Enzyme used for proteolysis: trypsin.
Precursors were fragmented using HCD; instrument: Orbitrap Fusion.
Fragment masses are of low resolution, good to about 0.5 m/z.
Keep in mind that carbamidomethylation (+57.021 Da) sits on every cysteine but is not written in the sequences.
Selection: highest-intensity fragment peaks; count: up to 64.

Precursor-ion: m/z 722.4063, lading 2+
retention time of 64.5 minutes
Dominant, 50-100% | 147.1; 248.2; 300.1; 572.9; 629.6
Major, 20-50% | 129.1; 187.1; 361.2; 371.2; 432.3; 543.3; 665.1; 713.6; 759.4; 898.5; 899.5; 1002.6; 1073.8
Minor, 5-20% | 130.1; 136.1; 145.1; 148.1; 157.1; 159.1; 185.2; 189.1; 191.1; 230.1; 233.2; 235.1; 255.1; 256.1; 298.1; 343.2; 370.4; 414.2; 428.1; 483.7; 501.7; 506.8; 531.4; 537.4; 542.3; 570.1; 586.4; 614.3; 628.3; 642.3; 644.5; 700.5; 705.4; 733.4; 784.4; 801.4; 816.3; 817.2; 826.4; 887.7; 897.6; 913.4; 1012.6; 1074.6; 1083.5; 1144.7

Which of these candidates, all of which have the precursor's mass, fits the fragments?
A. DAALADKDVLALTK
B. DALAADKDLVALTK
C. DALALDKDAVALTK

Option: B; peptide: DALAADKDLVALTK. Ion matches (b and y): 21 for A, 25 for B and 19 for C.

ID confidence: 99%
Assignments: y1 147.1, y11++ 572.9, b3 300.1, y2 248.2, y12++ 629.6, y10 1073.8, y1-H2O 129.1, precursor-H2O++ 713.6, y9 1002.6, y4 432.3, y13++ 665.1, b4 371.2, y7 759.4, b2 187.1, y3 361.2, y11 1144.7, y10++ 537.4, a2 159.1, b9 913.4, y8 887.7, b10 1012.6, b11 1083.5, y6 644.5, a4 or y3-H2O 343.2, a5 or y4-H2O 414.2, y5 531.4, y10 isotope 1074.6